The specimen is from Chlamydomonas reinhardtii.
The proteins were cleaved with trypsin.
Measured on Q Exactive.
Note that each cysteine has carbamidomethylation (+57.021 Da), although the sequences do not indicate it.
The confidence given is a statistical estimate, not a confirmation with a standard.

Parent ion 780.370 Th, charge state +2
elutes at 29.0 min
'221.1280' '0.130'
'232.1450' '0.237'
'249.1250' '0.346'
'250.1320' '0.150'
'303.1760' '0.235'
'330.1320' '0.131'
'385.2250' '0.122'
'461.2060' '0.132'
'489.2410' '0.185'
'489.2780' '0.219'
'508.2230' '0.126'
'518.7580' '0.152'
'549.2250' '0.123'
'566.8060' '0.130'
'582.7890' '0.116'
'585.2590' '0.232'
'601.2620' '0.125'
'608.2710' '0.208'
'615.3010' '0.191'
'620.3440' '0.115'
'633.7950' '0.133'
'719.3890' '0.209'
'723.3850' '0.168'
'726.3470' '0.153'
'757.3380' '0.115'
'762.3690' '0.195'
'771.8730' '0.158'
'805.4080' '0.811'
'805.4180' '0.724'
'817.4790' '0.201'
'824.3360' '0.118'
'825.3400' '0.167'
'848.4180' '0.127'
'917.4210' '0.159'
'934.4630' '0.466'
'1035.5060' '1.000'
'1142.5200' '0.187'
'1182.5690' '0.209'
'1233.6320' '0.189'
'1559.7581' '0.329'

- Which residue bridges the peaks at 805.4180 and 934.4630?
  A residue mass of 129.0426, that of glutamate (E), matches the observed gap of 129.0450.

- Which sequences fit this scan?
  EFTFTESTQSVAGR
Assignment confidence: near certain

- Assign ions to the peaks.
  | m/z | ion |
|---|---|
| 232.1450 | y2 |
| 303.1760 | y3 |
| 489.2780 | y5 |
| 805.4180 | y8 |
| 934.4630 | y9 |
| 1035.5060 | y10 |
| 1182.5690 | y11 |
| 385.2250 | y4-NH3 |
| 917.4210 | y9-NH3 |
| 582.7890 | y11-H2O++ |
| 633.7950 | y12-NH3++ |
| 608.2710 | b5-H2O |
| 824.3360 | b7-H2O |
| 249.1250 | a2 |

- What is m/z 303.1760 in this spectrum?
  The identity of the m/z 303.1760 peak is y3: the last 3 residues (AGR), charge 1+.

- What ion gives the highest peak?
  Peak m/z 1035.5060 -> y10: the last 10 residues (TESTQSVAGR), charge 1+.

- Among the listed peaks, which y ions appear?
  y2, y3, y5, y8, y9, y10 and y11.